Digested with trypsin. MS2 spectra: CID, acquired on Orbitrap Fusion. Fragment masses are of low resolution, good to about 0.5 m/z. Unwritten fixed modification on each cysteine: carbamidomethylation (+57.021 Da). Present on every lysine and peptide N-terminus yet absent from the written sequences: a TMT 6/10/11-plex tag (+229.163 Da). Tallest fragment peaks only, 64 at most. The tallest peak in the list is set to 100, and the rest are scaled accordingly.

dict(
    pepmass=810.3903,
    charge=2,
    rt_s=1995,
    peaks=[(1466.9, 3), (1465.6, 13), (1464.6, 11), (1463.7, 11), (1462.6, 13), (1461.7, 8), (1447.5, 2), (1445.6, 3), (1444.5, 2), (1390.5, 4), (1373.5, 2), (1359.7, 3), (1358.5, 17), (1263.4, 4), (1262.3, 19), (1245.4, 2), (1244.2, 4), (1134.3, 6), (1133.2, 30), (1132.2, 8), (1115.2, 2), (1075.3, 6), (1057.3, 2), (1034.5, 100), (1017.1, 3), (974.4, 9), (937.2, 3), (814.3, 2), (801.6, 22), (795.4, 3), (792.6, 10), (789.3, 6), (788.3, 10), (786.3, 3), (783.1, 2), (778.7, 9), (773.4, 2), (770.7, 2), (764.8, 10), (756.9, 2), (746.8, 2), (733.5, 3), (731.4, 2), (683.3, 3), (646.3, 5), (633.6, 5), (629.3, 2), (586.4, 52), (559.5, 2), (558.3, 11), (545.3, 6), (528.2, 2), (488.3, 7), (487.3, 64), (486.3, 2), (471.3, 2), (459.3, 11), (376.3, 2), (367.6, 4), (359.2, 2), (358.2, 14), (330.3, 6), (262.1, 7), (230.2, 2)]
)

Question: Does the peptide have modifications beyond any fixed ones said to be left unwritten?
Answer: No, none.

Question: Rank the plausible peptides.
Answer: QEVPMCTGPESR (0.99)

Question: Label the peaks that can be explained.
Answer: {"y9": 1034.5, "b2": 487.3, "b3": 586.4, "y10": 1133.2, "p-H2O²⁺": 801.6, "y11": 1262.3, "b10": 1358.5, "b1": 358.2, "a3": 558.3, "a2": 459.3, "y7-H2O": 788.3, "b6": 974.4, "y2": 262.1, "b7": 1075.3, "a1": 330.3, "y10 iso1": 1134.3, "y5": 545.3, "y6": 646.3, "y11 iso1": 1263.4, "b11": 1445.6, "b10 iso1": 1359.7, "a5": 786.3, "b4": 683.3, "y8": 937.2, "b5": 814.3, "y5-NH3": 528.2, "b1 iso1": 359.2}

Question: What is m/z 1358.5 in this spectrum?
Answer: m/z 1358.5 is identified as b10, representing the first 10 residues (QEVPMCTGPE), charge 1+.

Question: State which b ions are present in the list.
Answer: b1, b2, b3, b4, b5, b6, b7, b10 and b11.

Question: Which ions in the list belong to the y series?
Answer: y2, y5, y6, y8, y9, y10 and y11.

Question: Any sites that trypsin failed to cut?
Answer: Count: 0.